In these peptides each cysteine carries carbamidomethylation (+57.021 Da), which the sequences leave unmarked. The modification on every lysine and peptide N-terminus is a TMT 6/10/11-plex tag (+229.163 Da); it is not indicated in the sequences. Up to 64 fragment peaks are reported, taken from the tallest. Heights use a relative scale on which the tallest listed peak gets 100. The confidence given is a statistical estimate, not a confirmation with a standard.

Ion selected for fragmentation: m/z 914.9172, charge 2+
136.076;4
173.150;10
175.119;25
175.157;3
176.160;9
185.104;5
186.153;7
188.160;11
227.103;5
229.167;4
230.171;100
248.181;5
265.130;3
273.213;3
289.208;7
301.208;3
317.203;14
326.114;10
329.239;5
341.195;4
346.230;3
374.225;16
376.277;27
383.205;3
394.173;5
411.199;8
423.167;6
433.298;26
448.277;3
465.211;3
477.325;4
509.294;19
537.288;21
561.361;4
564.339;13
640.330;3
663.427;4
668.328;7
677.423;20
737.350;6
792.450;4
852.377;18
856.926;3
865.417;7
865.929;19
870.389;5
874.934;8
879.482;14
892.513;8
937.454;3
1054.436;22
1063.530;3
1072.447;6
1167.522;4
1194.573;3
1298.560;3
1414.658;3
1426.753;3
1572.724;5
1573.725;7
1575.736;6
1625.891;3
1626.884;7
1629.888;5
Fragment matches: 136.076 = imm. Y, 230.171 = tag ion, 289.208 = a1, 317.203 = b1, 346.230 = a2, 374.225 = b2, 376.277 = y1, 433.298 = y2, 509.294 = a3, 537.288 = b3, 564.339 = y3, 640.330 = a4, 668.328 = b4, 677.423 = y4, 737.350 = b5-H3PO4, 792.450 = y5, 852.377 = b6-H3PO4, 865.929 = p-H3PO4^2, 879.482 = y6, 1054.436 = b8-H3PO4, 1063.530 = y8-H3PO4, 1167.522 = b9-H3PO4, 1194.573 = y9-H3PO4, 1298.560 = b10-H3PO4, 1414.658 = y11-H3PO4
Assignment: SGYMS(+79.97)DSDLMGK, highly likely; SGYMSDS(+79.97)DLMGK, less likely
Molecular formula: C68[13C]8H124N15[15N]2O28PS2
Calculated mass: 1827.8190 Da
Precursor error: +0.5 ppm
Matched intensity: 63%
Protein match: Neuron navigator 1 (Nav1, Q8CH77)
Protein positions: 390-401
Precursor neutral mass: 1827.820 Da

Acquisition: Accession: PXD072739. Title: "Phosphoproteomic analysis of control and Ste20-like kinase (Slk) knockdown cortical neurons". The analysed material came from Mus musculus. The sample: material: cultured cortical neurons; time: 14-15 days in vitro; medium: Basal Medium Eagle with B-27, FBS, glucose, L-glutamine; extract: phosphopeptide enrichment; mixed conditions: control vector (channels 126-128C) and Slk knockdown shRNA (channels 129N-131). Peptides were produced with trypsin as the protease. The mass spectrometer used was Q Exactive, with HCD as the fragmentation method.